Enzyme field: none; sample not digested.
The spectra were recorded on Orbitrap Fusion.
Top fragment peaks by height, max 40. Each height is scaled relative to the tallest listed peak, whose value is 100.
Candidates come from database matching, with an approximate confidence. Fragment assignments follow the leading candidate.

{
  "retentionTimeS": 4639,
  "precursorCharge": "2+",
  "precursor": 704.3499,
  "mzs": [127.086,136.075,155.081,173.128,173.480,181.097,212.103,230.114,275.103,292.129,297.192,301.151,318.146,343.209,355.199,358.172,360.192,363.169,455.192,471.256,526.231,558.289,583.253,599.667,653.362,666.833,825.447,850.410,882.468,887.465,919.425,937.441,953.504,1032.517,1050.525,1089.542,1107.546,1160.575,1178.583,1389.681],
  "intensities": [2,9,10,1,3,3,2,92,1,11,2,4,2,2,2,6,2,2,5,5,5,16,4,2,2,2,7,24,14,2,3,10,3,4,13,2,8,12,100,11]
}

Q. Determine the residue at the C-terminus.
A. It is glycine (G).

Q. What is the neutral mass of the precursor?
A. Neutral mass: 1406.685 Da; formula: (m/z − 1.00728) × 2.

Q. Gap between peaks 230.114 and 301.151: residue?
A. The step is 71.037; alanine (A) has residue mass 71.037 and matches it.

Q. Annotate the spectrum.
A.
230.114,y3
301.151,y4
358.172,y5
471.256,y6
558.289,y7
825.447,y10
882.468,y11
953.504,y12
292.129,b2
455.192,b3
526.231,b4
583.253,b5
850.410,b8
937.441,b9
1050.525,b10
1107.546,b11
1178.583,b12
212.103,y3-18
653.362,y8-18
275.103,b2-17
919.425,b9-18
1032.517,b10-18
1089.542,b11-18
1160.575,b12-18
127.086,int GP-28
155.081,int GP
355.199,int PGLS
363.169,int QYA
136.075,Y immonium

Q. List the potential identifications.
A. {"YQYAGPGLSLGAPGG": 0.99}

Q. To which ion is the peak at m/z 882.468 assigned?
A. It is y11 at m/z 882.468: the last 11 residues (GPGLSLGAPGG), charge 1+.

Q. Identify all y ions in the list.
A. y3, y4, y5, y6, y7, y10, y11 and y12.